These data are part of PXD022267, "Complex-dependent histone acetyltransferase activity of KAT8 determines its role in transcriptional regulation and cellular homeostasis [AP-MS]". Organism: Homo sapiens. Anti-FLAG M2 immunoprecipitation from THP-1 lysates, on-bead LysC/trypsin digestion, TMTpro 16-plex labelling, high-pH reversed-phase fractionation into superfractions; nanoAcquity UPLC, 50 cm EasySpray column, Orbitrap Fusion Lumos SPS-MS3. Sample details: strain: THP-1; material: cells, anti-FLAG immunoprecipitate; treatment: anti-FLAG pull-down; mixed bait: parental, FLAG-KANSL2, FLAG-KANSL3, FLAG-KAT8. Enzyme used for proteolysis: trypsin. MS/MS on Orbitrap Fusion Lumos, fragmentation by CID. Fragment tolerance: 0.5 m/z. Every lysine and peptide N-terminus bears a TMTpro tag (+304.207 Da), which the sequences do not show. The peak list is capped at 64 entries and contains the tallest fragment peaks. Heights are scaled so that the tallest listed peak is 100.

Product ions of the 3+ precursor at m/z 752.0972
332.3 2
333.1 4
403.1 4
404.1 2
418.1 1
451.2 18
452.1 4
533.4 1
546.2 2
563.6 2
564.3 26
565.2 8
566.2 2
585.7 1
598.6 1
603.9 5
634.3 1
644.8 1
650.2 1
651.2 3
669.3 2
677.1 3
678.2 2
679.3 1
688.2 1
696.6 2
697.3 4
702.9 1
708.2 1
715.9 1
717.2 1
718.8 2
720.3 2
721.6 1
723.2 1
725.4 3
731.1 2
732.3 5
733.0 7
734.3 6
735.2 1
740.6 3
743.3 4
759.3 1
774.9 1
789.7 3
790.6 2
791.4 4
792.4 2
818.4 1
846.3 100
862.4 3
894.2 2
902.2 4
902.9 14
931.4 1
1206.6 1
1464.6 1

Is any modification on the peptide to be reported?
Yep: oxidation on M8.

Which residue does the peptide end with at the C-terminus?
K = lysine.

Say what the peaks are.
451.2 [y_1] | 564.3 [y_2] | 791.4 [y_4] | 862.4 [y_5] | 603.9 [b_8++] | 732.3 [b_10++] | 846.3 [b_12++] | 902.9 [b_13++] | 452.1 [y_1 isotope] | 565.2 [y_2 isotope] | 792.4 [y_4 isotope]

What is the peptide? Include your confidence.
IDPSTLQM(+15.99)WANILK (confidence 99%)